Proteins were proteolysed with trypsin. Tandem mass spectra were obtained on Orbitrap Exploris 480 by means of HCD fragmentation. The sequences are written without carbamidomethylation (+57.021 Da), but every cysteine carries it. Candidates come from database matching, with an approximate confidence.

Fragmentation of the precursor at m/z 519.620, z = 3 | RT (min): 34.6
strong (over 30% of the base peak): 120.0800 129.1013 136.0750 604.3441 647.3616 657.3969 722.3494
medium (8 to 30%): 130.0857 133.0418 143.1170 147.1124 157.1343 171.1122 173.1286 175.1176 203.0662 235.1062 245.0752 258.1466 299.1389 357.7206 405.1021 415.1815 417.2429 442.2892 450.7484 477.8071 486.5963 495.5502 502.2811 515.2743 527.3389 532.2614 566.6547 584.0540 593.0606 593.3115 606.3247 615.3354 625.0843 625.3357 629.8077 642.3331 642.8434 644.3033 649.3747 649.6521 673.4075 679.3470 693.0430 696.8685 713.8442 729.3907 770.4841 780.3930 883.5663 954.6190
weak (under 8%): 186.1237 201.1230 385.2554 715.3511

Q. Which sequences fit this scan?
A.
1) VCDEVAIIGSKPLR (0.99)

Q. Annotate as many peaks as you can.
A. 657.3969 y6+; 770.4841 y7+; 175.1176 y1+; 486.5963 y13+++; 649.3747 y12++; 954.6190 y9+; 729.3907 y13++; 527.3389 y10++; 883.5663 y8+; 442.2892 y8++; 477.8071 y9++; 133.0418 Imm-C(cam); 385.2554 y3+